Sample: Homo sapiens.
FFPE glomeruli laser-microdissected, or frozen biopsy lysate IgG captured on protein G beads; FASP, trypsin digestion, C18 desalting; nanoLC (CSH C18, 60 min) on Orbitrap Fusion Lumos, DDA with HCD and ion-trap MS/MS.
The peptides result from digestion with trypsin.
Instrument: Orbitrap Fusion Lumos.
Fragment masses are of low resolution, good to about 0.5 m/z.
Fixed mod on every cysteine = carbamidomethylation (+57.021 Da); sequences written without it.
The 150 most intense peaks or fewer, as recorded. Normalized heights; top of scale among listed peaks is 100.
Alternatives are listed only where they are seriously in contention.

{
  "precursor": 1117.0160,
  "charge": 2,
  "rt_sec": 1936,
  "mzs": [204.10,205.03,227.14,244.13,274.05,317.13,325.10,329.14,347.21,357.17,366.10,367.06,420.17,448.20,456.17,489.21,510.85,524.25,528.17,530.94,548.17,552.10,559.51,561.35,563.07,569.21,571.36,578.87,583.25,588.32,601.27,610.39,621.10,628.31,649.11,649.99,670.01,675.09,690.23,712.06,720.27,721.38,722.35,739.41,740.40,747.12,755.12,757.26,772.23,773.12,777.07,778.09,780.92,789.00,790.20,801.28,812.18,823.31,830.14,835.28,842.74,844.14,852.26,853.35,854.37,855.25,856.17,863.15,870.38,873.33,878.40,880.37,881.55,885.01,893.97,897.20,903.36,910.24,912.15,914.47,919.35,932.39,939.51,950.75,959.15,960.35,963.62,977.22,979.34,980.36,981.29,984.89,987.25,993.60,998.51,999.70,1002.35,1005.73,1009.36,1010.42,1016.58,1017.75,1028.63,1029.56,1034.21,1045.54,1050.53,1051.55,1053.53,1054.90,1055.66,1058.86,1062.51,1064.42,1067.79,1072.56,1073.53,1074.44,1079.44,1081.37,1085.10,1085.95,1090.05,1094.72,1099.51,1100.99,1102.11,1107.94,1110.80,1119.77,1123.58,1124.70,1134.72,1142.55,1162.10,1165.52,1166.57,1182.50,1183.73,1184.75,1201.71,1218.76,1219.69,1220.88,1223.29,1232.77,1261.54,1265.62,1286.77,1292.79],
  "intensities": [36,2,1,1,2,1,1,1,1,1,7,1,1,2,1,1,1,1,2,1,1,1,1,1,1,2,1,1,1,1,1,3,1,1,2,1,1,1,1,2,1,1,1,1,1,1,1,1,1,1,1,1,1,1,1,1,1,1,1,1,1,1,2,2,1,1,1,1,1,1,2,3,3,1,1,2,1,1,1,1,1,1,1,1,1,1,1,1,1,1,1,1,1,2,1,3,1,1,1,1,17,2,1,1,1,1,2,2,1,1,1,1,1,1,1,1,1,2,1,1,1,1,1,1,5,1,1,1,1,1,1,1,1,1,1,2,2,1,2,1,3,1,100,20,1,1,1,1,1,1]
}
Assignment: no reliable match
Measured neutral mass: 2232.017 Da